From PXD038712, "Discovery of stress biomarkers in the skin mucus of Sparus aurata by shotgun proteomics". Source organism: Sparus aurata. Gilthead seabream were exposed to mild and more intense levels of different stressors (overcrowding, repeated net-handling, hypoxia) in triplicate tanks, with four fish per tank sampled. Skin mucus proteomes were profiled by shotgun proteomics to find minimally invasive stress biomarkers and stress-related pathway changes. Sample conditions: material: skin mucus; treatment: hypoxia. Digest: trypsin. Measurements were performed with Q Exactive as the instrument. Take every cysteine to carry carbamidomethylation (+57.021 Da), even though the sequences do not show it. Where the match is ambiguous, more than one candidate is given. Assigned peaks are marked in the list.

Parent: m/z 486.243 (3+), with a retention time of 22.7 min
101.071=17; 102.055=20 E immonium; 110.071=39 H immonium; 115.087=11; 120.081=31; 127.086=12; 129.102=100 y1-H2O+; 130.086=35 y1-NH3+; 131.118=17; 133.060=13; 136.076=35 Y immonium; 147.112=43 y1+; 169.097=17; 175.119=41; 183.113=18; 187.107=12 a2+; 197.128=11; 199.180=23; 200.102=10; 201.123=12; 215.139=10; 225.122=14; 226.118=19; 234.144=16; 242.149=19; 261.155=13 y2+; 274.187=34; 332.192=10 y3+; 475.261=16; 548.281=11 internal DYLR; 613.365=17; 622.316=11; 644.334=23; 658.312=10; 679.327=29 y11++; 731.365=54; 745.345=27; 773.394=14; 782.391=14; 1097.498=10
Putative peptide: VDYLRPHDEANK
Match confidence: 90%
Also possible: none in contention
Modifications: none; Theoretical neutral mass: 1455.7106 Da; Explained intensity: 39%; Bond coverage: 4 of 11; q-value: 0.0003; Taxon: Sparus aurata; Neutral mass: 1455.707 Da